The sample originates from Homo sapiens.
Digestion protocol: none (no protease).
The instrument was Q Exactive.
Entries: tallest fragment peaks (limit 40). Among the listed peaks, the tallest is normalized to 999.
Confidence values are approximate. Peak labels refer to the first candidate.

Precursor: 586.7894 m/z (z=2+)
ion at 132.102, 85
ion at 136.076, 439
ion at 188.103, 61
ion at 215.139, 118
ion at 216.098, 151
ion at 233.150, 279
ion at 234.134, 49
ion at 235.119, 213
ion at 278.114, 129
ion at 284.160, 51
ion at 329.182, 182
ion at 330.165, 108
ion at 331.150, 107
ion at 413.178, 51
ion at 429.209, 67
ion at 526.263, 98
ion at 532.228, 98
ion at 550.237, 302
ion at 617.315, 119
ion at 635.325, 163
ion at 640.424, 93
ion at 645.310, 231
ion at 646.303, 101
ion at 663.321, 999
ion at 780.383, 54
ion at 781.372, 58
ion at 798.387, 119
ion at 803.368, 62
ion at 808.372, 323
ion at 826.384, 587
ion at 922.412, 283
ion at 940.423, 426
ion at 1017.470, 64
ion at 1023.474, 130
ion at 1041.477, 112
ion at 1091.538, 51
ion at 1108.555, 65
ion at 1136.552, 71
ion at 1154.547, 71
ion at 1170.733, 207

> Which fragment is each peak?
{"y1 +L": 132.102, "y2 +T": 233.150, "b2 +HP": 235.119, "b5 +NSN": 550.237, "b6 +I": 663.321, "b7 +Y": 826.384, "b8 +N": 940.423, "b9 +T": 1041.477, "y2-H2O": 215.139, "y3-H2O": 329.182, "y3-NH3": 330.165, "b3-H2O": 331.150, "b5-H2O": 532.228, "b6-H2O": 645.310, "b7-H2O": 808.372, "b8-H2O": 922.412, "a6": 635.325, "a7": 798.387, "int. NT-CO": 188.103, "int. NT": 216.098, "int. YN": 278.114, "int. PNSN": 413.178, "int. NSNI": 429.209, "int. PNSNI": 526.263, "imm Y": 136.076}

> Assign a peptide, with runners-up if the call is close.
HPNSNIYNTL, probability 99%

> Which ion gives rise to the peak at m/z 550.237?
Ion b5 is the peak at m/z 550.237: the first 5 residues (HPNSN), charge 1+.

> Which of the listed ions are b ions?
b2, b5, b6, b7, b8 and b9.

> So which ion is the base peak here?
It is b6 at m/z 663.321: the first 6 residues (HPNSNI), charge 1+.

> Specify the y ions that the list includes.
y1 and y2.